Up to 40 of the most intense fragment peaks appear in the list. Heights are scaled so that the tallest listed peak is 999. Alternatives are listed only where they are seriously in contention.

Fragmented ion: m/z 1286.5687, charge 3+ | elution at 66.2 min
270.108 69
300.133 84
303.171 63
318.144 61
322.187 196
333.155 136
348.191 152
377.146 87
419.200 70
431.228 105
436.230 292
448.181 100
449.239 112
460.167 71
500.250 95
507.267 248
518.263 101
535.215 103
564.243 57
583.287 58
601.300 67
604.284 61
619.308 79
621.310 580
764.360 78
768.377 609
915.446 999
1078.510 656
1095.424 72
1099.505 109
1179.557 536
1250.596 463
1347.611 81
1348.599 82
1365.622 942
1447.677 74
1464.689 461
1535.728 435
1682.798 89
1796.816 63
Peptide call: TVFTSTYNNAETNDETSADNFAVDATYFFNANFR (near certain)
Precursor error: +2.0 ppm | Share of listed intensity explained: 89% | Cleavages seen: 16 of 33 | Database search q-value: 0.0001 | Source protein: Major outer membrane protein OmpU (ompU, B6END2) | Stretches of unproven order: T1-F3, S5-A10, E11-N20, F33-R34
Peak annotations:
mz,ion
322.187,y(2)
436.230,y(3)
507.267,y(4)
621.310,y(5)
768.377,y(6)
915.446,y(7)
1078.510,y(8)
1179.557,y(9)
1250.596,y(10)
1365.622,y(11)
1464.689,y(12)
1535.728,y(13)
1682.798,y(14)
348.191,b(3)
449.239,b(4)
1099.505,b(10)
419.200,y(3)-NH3
604.284,y(5)-NH3
1347.611,y(11)-H2O
1348.599,y(11)-NH3
431.228,b(4)-H2O
518.263,b(5)-H2O
619.308,b(6)-H2O
333.155,internal NFA
377.146,internal DNF
448.181,internal ADNF
460.167,internal ETND

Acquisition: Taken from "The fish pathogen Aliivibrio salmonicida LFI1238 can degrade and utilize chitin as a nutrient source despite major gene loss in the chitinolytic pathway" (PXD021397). Sample: Aliivibrio salmonicida LFI1238. Recorded for this sample: strain: LFI1238; medium: minimal medium with 1% beta-chitin as sole carbon source; time: mid-exponential phase. Cleavage enzyme: trypsin. Spectra were recorded on Q Exactive using HCD fragmentation.